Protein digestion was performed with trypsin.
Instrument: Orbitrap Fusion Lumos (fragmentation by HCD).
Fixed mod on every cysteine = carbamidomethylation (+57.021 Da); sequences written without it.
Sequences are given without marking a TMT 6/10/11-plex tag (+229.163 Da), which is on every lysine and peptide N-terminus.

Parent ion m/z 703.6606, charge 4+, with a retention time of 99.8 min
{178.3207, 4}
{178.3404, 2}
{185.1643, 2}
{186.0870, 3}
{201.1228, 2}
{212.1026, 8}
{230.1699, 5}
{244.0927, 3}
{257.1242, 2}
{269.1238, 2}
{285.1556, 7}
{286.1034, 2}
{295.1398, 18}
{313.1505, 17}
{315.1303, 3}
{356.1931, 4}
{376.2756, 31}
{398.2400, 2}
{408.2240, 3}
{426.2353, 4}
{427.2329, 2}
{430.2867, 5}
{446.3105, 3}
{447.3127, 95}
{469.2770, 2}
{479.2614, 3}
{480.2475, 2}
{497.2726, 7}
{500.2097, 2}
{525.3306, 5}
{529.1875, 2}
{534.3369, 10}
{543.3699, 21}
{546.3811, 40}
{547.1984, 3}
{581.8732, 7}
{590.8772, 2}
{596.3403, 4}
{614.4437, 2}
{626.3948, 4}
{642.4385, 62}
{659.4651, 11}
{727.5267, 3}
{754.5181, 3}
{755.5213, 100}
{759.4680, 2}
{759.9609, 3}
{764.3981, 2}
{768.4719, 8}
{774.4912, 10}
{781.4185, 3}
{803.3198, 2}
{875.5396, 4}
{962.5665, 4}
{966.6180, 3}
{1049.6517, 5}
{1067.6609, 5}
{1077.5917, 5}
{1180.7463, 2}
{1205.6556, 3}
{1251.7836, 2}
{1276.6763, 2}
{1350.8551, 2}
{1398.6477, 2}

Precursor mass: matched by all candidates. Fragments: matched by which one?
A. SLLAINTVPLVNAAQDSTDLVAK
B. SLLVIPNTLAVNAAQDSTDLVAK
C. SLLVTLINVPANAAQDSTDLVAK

SLLVIPNTLAVNAAQDSTDLVAK, candidate B.

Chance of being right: 0.99
Peak identities:
- y1 +K, 376.2756
- y2 +A, 447.3127
- y3 +V, 546.3811
- y4 +L, 659.4651
- y5 +D, 774.4912
- y6 +T, 875.5396
- y7 +S, 962.5665
- y8 +D, 1077.5917
- y9 +Q, 1205.6556
- y21++++, 596.3403
- b2 +SL, 430.2867
- b3 +L, 543.3699
- b4 +V, 642.4385
- b5 +I, 755.5213
- b7 +PN, 966.6180
- b8 +T, 1067.6609
- b9 +L, 1180.7463
- b10 +A, 1251.7836
- b11 +V, 1350.8551
- b8-H2O, 1049.6517
- a4, 614.4437
- a5, 727.5267
- int. NA, 186.0870
- int. PN, 212.1026
- int. QD, 244.0927
- int. NAA, 257.1242
- int. AVN, 285.1556
- int. PNT-H2O, 295.1398
- int. PNT, 313.1505
- int. AQD, 315.1303
- int. AVNA, 356.1931
- int. LAVN, 398.2400
- int. IPNT, 426.2353
- int. PNTLA, 497.2726
- tag ion, 230.1699